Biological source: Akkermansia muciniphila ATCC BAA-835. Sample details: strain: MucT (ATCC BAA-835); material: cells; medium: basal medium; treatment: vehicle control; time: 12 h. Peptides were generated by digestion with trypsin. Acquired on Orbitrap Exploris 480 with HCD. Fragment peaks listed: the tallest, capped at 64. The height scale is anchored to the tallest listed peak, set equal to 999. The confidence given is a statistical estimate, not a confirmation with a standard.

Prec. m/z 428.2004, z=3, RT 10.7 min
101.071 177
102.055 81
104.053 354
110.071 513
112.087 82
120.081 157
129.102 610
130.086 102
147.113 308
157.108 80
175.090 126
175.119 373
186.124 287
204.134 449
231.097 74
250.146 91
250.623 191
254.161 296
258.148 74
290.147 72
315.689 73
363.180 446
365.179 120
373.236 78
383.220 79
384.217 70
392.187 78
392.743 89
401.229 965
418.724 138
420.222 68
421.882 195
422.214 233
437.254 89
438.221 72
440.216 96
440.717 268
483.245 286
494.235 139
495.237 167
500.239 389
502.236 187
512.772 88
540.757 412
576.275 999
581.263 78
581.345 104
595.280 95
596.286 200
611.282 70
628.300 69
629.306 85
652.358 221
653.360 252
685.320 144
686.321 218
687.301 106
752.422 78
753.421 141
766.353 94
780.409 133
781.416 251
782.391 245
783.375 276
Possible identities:
1. MADEQRDYVR (99%)
Matched intensity: 25%; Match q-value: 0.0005; Protein: Cytidyltransferase-related domain protein (Amuc_1591, B2ULM4); Location: 263-272; Species: Akkermansia muciniphila; Order not shown by the fragments: Q5-D7, Y8-V9
Fragment ions: 175.12 (y1) | 437.25 (y3) | 418.72 (y6++) | 483.25 (y7++) | 540.76 (y8++) | 576.28 (y9++) | 157.11 (y1-H2O) | 420.22 (y3-NH3) | 175.09 (a2) | 101.07 (Imm-Q) | 102.06 (Imm-E) | 104.05 (Imm-M) | 112.09 (Imm-R-NH3)
Likely co-fragmented peptide: RPFPPGQHGMR [z=3] - 254.16 (b2) | 363.18 (y3) | 401.23 (b3) | 500.24 (y4) | 628.30 (y5) | 652.36 (b6) | 685.32 (y6)